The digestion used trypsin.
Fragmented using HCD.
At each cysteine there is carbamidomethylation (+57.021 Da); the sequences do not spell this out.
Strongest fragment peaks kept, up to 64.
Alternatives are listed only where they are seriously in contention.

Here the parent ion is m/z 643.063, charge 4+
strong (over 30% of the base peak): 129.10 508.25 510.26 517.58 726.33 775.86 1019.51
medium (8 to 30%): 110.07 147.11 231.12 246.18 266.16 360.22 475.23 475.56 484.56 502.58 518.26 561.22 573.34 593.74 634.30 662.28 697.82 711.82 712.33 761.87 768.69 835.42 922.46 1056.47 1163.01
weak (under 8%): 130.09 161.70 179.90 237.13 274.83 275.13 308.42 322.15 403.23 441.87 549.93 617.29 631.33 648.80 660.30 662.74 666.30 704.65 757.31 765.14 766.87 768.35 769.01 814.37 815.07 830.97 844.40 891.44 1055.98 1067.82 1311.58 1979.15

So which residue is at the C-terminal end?
Residue: lysine (K).

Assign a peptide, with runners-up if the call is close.
KHHEQEMEKHHVPSDFNVNVK
Est. probability: 99%

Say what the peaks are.
110.07 (imm(H)), 129.10 (y1-18), 130.09 (y1-17), 147.11 (y1), 237.13 (int. HV), 246.18 (y2), 266.16 (b2), 322.15 (b5-17(2+)), 360.22 (y3), 403.23 (b3), 475.23 (int. FNVN), 484.56 (b11(3+)), 510.26 (y9(2+)), 517.58 (b12(3+)), 549.93 (b13(3+)), 573.34 (y5), 617.29 (b15(3+)), 648.80 (b10-18(2+)), 666.30 (b16(3+)), 726.33 (b11(2+)), 766.87 (b12-18(2+)), 768.69 (y19(3+)), 775.86 (b12(2+)), 814.37 (y20(3+)), 835.42 (y7), 922.46 (y8), 1019.51 (y9), 1055.98 (b17(2+))